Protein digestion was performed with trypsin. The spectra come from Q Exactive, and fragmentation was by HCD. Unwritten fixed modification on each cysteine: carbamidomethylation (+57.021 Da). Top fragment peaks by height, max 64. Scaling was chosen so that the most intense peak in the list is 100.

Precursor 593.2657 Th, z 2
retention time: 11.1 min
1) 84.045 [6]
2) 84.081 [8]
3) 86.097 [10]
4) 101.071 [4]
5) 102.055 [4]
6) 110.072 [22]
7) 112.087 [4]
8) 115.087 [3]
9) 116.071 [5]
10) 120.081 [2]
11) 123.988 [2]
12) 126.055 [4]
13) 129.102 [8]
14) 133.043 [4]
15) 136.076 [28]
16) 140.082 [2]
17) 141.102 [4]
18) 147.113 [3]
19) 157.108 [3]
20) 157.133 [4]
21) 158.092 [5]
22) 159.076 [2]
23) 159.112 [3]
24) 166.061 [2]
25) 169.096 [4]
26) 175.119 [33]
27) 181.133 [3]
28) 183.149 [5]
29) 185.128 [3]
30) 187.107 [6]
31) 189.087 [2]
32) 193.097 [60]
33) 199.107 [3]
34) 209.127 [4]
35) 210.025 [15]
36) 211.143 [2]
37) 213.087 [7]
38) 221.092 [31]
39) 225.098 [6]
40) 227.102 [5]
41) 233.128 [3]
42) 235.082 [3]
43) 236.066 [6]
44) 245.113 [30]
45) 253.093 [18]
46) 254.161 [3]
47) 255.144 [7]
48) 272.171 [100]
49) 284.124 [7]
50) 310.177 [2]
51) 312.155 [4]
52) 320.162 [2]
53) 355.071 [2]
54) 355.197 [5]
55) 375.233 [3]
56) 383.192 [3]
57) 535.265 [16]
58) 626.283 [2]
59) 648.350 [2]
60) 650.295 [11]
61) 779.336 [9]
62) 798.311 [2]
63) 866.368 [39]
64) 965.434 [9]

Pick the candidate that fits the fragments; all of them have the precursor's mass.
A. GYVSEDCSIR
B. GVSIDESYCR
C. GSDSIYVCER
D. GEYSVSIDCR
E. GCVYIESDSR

Candidate A, GYVSEDCSIR.

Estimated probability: 0.99
Identified fragments: 84.045 imm E-18; 86.097 imm L/I; 102.055 imm E; 112.087 imm R-17; 133.043 imm C(cam); 136.076 imm Y; 157.108 y1-18; 158.092 y1-17; 159.112 int(VS-28); 169.096 int(VS-18); 175.119 y1; 187.107 int(VS); 193.097 a2; 221.092 b2; 320.162 b3; 375.233 y3; 535.265 y4; 650.295 y5; 779.336 y6; 866.368 y7; 965.434 y8